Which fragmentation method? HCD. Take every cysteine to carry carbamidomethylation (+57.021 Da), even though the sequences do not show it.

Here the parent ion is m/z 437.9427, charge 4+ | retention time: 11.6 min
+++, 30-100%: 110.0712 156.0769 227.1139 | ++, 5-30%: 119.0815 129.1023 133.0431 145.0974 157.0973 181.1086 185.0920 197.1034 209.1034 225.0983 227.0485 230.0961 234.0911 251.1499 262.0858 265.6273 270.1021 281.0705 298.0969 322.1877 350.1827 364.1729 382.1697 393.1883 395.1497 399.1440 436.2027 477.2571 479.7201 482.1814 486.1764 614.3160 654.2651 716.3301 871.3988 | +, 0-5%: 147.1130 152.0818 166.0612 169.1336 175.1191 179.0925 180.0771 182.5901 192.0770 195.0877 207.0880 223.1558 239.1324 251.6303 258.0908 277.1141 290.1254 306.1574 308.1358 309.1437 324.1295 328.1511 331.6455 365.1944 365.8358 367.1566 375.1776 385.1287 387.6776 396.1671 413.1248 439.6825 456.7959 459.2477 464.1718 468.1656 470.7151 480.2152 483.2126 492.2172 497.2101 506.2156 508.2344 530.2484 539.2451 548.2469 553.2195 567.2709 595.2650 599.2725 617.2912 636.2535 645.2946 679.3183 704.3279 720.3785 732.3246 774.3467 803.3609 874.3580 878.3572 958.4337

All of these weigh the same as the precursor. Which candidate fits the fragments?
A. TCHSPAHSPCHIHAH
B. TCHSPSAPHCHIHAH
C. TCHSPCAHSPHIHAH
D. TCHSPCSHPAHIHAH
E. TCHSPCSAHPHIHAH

Answer A: TCHSPAHSPCHIHAH.

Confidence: confident, 99%
Peak labels: imm H at 110.0712 | y1 at 156.0769 | y2 at 227.1139 | y3 at 364.1729 | int. HS at 225.0983 | y2-H2O at 209.1034 | int. CH at 298.0969 | int. HSPA at 393.1883 | y7 at 871.3988 | b4 at 486.1764 | y7^2 at 436.2027 | b6 at 654.2651 | y4 at 477.2571 | b3 at 399.1440 | int. SP-CO at 157.0973 | int. HS-CO at 197.1034 | imm C(cam) at 133.0431 | y5 at 614.3160 | b2 at 262.0858 | a2 at 234.0911 | y8^2 at 479.7201 | int. PCH at 395.1497 | int. IHA at 322.1877 | int. HI at 251.1499 | int. CH-CO at 270.1021 | int. PCHIHA at 716.3301 | int. PC-CO at 230.0961 | int. CHSP at 482.1814 | int. SP at 185.0920 | y6 at 774.3467 | y8 at 958.4337 | int. CHS at 385.1287 | int. PCHIH at 645.2946 | y9^2 at 548.2469 | int. PC at 258.0908 | y6^2 at 387.6776 | y9-H2O^2 at 539.2451 | b7^2 at 396.1671 | int. HS-H2O at 207.0880 | b8^2 at 439.6825 | y4^2 at 239.1324 | int. PAH at 306.1574 | int. HI-CO at 223.1558 | y9^3 at 365.8358 | y4-H2O at 459.2477 | int. PCHI at 508.2344 | y3^2 at 182.5901 | b8 at 878.3572 | b4-H2O at 468.1656 | y8-H2O^2 at 470.7151 | b6-H2O at 636.2535